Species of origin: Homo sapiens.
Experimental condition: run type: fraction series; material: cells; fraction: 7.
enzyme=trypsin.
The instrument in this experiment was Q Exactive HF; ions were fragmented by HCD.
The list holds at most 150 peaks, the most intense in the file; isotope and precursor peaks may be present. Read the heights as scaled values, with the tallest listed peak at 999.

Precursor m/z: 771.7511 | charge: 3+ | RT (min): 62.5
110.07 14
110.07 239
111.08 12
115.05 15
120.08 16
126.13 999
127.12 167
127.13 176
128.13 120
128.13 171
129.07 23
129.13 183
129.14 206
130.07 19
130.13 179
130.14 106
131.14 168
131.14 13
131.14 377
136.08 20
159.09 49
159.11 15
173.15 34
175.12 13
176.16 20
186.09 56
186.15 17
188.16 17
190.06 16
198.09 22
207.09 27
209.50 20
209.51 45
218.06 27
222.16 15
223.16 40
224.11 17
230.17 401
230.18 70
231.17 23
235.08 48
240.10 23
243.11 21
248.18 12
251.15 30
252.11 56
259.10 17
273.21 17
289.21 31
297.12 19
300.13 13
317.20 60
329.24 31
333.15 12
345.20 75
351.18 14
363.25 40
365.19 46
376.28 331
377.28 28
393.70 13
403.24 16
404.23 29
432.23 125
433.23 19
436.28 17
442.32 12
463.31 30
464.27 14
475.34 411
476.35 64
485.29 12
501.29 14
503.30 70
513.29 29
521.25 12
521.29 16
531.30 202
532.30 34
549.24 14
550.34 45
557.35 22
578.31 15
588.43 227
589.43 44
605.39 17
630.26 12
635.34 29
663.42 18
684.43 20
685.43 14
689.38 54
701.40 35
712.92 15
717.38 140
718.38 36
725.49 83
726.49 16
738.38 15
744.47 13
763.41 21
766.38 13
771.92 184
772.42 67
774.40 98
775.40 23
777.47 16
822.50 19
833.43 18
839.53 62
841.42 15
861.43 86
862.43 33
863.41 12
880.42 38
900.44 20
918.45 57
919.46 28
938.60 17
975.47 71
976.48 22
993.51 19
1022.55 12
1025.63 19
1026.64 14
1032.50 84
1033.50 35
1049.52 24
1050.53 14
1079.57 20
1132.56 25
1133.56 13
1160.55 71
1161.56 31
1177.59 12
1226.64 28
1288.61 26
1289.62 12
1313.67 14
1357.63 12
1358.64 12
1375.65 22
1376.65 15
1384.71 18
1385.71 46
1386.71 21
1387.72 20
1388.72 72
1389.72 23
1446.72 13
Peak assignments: 376.28 -> y1, 475.34 -> y2, 588.43 -> y3, 725.49 -> y4, 363.25 -> y4++, 839.53 -> y5, 938.60 -> y6, 1025.63 -> y7, 345.20 -> b1, 432.23 -> b2, 531.30 -> b3, 717.38 -> b4, 774.40 -> b5, 861.43 -> b6, 918.45 -> b7, 975.47 -> b8, 1032.50 -> b9, 1160.55 -> b10, 1288.61 -> b11, 1375.65 -> b12, 863.41 -> b15++, 822.50 -> y5-NH3, 513.29 -> b3-H2O, 900.44 -> b7-H2O, 1357.63 -> b12-H2O, 317.20 -> a1, 404.23 -> a2, 503.30 -> a3, 689.38 -> a4, 833.43 -> a6, 1132.56 -> a10, 115.05 -> int GG, 186.09 -> int GQ, 223.16 -> int HL-CO, 224.11 -> int NH-CO, 243.11 -> int GGQ, 251.15 -> int HL, 252.11 -> int NH, 259.10 -> int GSGG, 300.13 -> int GGGQ, 351.18 -> int VNH, 365.19 -> int NHL, 110.07 -> imm. H, 159.09 -> imm. W, 230.17 -> intact tag, 126.13 -> reporter ion, 127.12 -> reporter ion, 127.13 -> reporter ion, 128.13 -> reporter ion, 128.13 -> reporter ion, 129.13 -> reporter ion, 129.14 -> reporter ion, 130.13 -> reporter ion, 130.14 -> reporter ion, 131.14 -> reporter ion, 131.14 -> reporter ion, 131.14 -> reporter ion, 111.08 -> imm. H M+1, 231.17 -> intact tag M+1, 377.28 -> y1 M+1, 433.23 -> b2 M+1, 476.35 -> y2 M+1, 532.30 -> b3 M+1, 589.43 -> y3 M+1, 718.38 -> b4 M+1, 726.49 -> y4 M+1, 775.40 -> b5 M+1, 862.43 -> b6 M+1, 919.46 -> b7 M+1, 976.48 -> b8 M+1, 1026.64 -> y7 M+1, 1033.50 -> b9 M+1, 1133.56 -> a10 M+1, 1161.56 -> b10 M+1, 1289.62 -> b11 M+1, 1358.64 -> b12-H2O M+1, 1376.65 -> b12 M+1
Possible identities: {"[+229.1629]-DSVWGSGGGQQSVNHLVK[+229.1629]": 0.99}
Molecular formula: C95[13C]8H163N27[15N]2O31 | Calculated mass: 2312.2279 Da | Precursor error: +1.5 ppm | Share of listed intensity explained: 80% | Backbone bonds with an ion: 17 of 17 | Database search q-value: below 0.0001 | Neutral mass: 2312.231 Da
Probably mixed in: [+229.1629]-SFGGGMNLSSK[+229.1629], 2+, precursor 771.92. Ions: 463.31 -> y2, 464.27 -> b2, 521.29 -> b3, 550.34 -> y3, 578.31 -> b4, 635.34 -> b5, 663.42 -> y4, 766.38 -> b6, 777.47 -> y5, 880.42 -> b7, 993.51 -> b8, 1022.55 -> y8, 1079.57 -> y9, 1226.64 -> y10